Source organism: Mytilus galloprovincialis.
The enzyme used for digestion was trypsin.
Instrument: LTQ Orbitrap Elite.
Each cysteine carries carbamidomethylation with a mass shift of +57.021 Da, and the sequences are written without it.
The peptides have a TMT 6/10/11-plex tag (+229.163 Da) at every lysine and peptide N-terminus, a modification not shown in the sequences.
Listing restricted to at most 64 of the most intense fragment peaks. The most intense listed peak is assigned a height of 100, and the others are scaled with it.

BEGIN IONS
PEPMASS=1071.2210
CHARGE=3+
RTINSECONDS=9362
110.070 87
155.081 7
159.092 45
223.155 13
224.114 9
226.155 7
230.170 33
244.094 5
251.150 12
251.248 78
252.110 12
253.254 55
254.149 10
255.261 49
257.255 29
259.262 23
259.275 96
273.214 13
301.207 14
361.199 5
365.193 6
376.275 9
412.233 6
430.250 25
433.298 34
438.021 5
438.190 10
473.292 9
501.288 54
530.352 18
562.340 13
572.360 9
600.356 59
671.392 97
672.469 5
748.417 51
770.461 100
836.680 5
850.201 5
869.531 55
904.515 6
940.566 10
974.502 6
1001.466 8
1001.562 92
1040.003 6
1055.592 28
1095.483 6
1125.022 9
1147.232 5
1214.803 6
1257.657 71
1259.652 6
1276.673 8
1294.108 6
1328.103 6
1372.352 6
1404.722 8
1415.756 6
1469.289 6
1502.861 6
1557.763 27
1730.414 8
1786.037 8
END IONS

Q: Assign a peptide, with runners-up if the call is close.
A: AEAVAVVADSDWNHLQSSTPGVWEGK
Certainty: 99%
Also possible: nothing close

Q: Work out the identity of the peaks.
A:
| m/z | ion |
|---|---|
| 376.275 | y1 |
| 433.298 | y2 |
| 562.340 | y3 |
| 748.417 | y4 |
| 904.515 | y6 |
| 1001.562 | y7 |
| 1276.673 | y10 |
| 1404.722 | y11 |
| 301.207 | b1 |
| 430.250 | b2 |
| 501.288 | b3 |
| 600.356 | b4 |
| 671.392 | b5 |
| 770.461 | b6 |
| 869.531 | b7 |
| 940.566 | b8 |
| 1055.592 | b9 |
| 1257.657 | b11 |
| 1557.763 | b13 |
| 1259.652 | y10-NH3 |
| 273.214 | a1 |
| 473.292 | a3 |
| 572.360 | a4 |
| 155.081 | PG internal |
| 223.155 | HL-CO internal |
| 224.114 | NH-CO internal |
| 251.150 | HL internal |
| 252.110 | NH internal |
| 254.149 | PGV internal |
| 365.193 | NHL internal |
| 438.190 | WNH internal |
| 110.070 | immonium H |
| 159.092 | immonium W |
| 230.170 | intact tag |

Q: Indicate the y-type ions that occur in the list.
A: y1, y2, y3, y4, y6, y7, y10 and y11.

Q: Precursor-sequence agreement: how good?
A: The calculated m/z equals 1071.2190; accordingly, the error equals +1.9 ppm.

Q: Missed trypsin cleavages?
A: None.

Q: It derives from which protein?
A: Transglutaminase-like domain-containing protein (MGAL_10B086807, A0A8B6H439), residues 1247 to 1272.